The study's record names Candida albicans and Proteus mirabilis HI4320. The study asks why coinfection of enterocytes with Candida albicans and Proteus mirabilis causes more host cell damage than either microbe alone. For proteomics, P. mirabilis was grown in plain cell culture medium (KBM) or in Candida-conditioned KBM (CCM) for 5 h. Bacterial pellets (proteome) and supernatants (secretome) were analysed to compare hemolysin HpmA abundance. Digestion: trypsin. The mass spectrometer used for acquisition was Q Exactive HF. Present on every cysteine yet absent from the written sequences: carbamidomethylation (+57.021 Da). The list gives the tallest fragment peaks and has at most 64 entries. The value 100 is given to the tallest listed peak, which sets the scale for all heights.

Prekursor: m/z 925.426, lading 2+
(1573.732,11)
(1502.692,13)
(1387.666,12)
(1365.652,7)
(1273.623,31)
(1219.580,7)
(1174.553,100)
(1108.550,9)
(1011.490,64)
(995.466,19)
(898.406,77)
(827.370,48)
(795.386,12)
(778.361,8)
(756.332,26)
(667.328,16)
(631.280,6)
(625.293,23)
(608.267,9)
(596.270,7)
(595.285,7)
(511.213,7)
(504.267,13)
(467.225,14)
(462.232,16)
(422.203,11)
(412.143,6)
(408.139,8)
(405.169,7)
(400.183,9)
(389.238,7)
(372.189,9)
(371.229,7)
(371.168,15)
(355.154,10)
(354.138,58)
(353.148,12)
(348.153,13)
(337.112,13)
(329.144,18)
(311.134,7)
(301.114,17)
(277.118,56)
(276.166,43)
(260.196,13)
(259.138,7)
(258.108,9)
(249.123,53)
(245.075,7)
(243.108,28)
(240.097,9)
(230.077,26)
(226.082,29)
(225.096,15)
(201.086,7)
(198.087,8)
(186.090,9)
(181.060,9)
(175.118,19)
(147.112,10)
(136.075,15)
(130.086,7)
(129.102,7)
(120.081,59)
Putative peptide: FEAN[+0.9840]NVYLAAMYGETR, 0.95
PTMs: deamidation on N4
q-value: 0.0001
Neutral mass: 1848.837 Da
Order taken from the database: F1-E2, G13-E14
Peak assignments: 1174.553 (y10+), 898.406 (y8+), 1011.490 (y9+), 120.081 (immonium F), 277.118 (b2+), 249.123 (a2+), 827.370 (y7+), 276.166 (y2+), 1273.623 (y11+), 230.077 (N[+0.9840]N internal), 756.332 (y6+), 625.293 (y5+), 175.118 (y1+), 329.144 (N[+0.9840]NV internal), 301.114 (AN[+0.9840]N internal), 462.232 (y4+), 136.075 (immonium Y), 348.153 (b3+), 1502.692 (y13+), 1387.666 (y12+), 1573.732 (y14+), 608.267 (y5-NH3+), 400.183 (AN[+0.9840]NV internal), 778.361 (y14-H2O++), 259.138 (y2-NH3+), 201.086 (EA internal)